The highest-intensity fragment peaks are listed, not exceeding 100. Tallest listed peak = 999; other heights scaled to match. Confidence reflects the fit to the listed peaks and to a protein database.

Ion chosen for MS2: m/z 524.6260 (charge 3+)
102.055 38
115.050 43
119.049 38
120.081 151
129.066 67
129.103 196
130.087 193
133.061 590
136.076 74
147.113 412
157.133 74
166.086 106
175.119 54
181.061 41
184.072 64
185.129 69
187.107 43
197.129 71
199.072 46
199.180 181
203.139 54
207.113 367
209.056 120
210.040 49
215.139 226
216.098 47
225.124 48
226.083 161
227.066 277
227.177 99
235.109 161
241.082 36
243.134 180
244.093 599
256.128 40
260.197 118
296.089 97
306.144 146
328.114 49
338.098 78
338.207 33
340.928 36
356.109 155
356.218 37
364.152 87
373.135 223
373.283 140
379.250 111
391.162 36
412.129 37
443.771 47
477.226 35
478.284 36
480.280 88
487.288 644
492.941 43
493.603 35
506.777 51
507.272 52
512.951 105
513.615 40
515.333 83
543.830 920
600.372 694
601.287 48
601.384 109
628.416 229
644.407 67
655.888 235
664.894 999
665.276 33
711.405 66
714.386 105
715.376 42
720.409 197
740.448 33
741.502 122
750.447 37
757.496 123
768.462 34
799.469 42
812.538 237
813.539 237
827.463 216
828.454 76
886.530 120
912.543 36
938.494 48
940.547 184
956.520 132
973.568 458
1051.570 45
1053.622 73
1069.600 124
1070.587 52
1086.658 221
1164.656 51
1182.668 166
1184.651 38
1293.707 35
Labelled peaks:
| m/z | ion |
|---|---|
| 102.055 | imm E |
| 129.103 | y1-H2O |
| 130.087 | y1-NH3 |
| 147.113 | y1 |
| 199.180 | int LL-CO |
| 215.139 | int EL-CO |
| 216.098 | a2 |
| 225.124 | int EL-H2O |
| 226.083 | b2-H2O |
| 227.066 | b2-NH3 |
| 227.177 | int LL |
| 243.134 | int EL |
| 244.093 | b2 |
| 260.197 | y2 |
| 338.207 | int ELL-H2O |
| 356.109 | b3-NH3 |
| 356.218 | int ELL |
| 373.135 | b3 |
| 373.283 | y3 |
| 379.250 | y6(2+) |
| 443.771 | y7(2+) |
| 478.284 | y8-H2O(2+) |
| 487.288 | y8(2+) |
| 543.830 | y9(2+) |
| 600.372 | y10(2+) |
| 644.407 | y5 |
| 655.888 | y11-H2O(2+) |
| 664.894 | y11(2+) |
| 720.409 | y12-NH3(2+) |
| 757.496 | y6 |
| 886.530 | y7 |
| 973.568 | y8 |
| 1086.658 | y9 |
Interpretation: DQELLSEIRDLLK 99%
Molecular formula: C68H118N18O24; Monoisotopic mass: 1570.8566 Da; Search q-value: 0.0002; Source protein: Large-conductance mechanosensitive channel (mscL, Q9KLX9); Species: Vibrio cholerae; Precursor neutral mass: 1570.856 Da; Order taken from the database: D1-Q2, R9-D10

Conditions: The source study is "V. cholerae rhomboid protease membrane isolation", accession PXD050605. Sample source (organism): Vibrio cholerae O1 biovar El Tor str. N16961. Experimental condition: strain: N16961; material: membrane fraction; fraction: gel band 10. The protein sample was treated with trypsin for digestion. MS instrument: Orbitrap Fusion Lumos.